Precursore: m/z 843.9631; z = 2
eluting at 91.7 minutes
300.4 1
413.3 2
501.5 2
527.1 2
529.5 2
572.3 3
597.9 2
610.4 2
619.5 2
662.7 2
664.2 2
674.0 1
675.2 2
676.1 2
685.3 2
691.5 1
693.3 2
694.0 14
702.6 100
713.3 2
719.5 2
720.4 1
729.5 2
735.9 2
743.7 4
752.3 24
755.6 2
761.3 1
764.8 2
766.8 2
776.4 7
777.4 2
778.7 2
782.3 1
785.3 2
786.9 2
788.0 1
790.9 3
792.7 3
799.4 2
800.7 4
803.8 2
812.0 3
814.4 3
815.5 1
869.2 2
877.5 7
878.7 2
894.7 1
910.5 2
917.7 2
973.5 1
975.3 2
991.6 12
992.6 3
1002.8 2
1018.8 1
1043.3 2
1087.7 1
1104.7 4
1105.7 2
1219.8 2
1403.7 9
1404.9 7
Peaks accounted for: y5 = 572.3, y6 = 719.5, y7 = 776.4, y8 = 877.5, y9 = 991.6, y10 = 1104.7, y11 = 1219.8, y13 = 1403.7, y13 2+ = 702.6, y14 2+ = 752.3, y7 M+1 = 777.4, y9 M+1 = 992.6, y10 M+1 = 1105.7, y13 M+1 = 1404.9
What it could be: {"LAVPSDINTGFANVLR": "99%"}
Chemical formula: C75H123N21O23
Backbone bonds with an ion: 9 of 15
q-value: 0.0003

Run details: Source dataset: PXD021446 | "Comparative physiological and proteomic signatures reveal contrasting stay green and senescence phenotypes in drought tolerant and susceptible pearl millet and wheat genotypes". Species listed for the study: Triticum aestivum and [Pennisetum] glaucum subsp. monodii. Sample details: extract: total protein, SDS-PAGE pre-fractionated, in-gel tryptic digest. The peptides come from proteins digested with trypsin. The spectra come from LTQ Orbitrap Elite, and fragmentation was by CID. The fragment scans are low resolution (about ±0.5 m/z).